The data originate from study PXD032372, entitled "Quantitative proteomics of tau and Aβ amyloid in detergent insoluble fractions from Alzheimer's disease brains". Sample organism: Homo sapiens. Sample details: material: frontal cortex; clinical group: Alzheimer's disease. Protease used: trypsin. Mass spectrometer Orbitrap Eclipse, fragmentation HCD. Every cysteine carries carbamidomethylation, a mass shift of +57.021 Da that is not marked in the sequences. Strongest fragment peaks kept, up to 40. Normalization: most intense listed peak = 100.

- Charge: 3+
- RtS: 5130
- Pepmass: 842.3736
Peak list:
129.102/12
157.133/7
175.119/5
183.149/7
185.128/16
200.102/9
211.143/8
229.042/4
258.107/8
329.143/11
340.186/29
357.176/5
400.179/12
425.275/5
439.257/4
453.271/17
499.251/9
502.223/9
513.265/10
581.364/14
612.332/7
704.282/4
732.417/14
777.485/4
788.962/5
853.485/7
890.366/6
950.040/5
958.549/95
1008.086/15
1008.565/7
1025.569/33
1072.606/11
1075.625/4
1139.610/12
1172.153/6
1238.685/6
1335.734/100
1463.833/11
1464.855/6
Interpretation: LQEVPHEGPM[Oxidation]CDLLWSDPDDR
Certainty: 60%
Next best: none found
Peaks accounted for: 175.119 -> y1, 502.223 -> y4, 704.282 -> y6, 890.366 -> y7